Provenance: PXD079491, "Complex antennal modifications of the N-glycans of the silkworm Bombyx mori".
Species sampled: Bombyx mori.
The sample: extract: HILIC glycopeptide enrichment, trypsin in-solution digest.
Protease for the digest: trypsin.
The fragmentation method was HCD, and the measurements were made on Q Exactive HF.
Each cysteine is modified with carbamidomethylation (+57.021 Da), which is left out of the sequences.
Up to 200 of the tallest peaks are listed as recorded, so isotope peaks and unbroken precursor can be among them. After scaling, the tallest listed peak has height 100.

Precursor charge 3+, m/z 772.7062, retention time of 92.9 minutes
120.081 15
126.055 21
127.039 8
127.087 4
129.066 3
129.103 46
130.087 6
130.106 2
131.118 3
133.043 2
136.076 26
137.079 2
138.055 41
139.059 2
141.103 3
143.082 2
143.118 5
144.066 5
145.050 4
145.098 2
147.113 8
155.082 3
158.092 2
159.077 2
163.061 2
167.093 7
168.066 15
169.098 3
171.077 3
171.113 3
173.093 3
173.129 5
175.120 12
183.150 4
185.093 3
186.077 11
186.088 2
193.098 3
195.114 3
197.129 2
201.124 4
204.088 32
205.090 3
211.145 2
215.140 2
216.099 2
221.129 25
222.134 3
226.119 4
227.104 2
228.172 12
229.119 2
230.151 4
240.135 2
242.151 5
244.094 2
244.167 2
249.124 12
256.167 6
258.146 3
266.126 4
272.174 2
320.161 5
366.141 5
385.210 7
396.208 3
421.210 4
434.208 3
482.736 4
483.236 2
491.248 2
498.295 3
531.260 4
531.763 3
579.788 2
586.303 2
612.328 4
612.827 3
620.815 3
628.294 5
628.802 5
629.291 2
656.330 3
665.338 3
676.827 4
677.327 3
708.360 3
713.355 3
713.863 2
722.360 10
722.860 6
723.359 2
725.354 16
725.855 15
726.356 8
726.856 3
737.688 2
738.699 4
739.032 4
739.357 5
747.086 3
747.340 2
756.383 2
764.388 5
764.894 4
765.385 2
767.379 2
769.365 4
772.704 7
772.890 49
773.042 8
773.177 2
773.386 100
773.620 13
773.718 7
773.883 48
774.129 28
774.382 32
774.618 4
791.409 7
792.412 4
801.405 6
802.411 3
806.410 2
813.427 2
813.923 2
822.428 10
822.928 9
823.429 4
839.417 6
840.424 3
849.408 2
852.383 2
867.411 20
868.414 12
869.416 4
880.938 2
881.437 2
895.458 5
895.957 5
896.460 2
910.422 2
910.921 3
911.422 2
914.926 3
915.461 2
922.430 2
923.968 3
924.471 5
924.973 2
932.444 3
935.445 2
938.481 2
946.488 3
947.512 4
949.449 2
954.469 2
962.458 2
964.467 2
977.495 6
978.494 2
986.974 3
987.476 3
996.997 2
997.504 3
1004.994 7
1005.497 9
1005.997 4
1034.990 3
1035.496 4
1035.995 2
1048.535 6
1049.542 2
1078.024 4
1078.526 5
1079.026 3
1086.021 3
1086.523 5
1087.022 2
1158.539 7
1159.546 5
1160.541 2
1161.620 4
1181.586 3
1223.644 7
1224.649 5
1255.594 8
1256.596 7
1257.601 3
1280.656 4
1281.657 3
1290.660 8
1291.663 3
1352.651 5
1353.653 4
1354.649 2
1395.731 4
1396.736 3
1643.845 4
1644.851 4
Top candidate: GGRPNEQQPPPPEMPSWQQR 0.90
PTMs: none | Chemical formula: C99H150N32O31S | Mass error: +4.4 ppm | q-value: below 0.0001 | Residues whose order the peaks leave open: G1-Q7, P12-E13, P15-Q19
Assignments: 867.411 b8 | 725.354 y12(2+) | 725.855 y12(2+) iso1 | 175.120 y1 | 868.414 b8 iso1 | 726.356 y12(2+) iso2 | 1255.594 y10 | 773.042 prec(3+) iso1 | 772.704 prec(3+) | 1158.539 y9 | 1256.596 y10 iso1 | 839.417 a8 | 801.405 y6 | 1352.651 y11 | 1159.546 y9 iso1 | 739.357 b7 | 1353.653 y11 iso1 | 531.260 b10(2+) | 482.736 b9(2+) | 676.827 y11(2+) | 869.416 b8 iso2 | 434.208 b8(2+) | 677.327 y11(2+) iso1 | 1257.601 y10 iso2 | 840.424 a8 iso1 | 531.763 b10(2+) iso1 | 932.444 y7 | 802.411 y6 iso1 | 726.856 y12(2+) iso3 | 1160.541 y9 iso2 | 1354.649 y11 iso2 | 483.236 b9(2+) iso1 | 579.788 b11(2+) | 849.408 b8-H2O | 964.467 b9 | 158.092 y1-NH3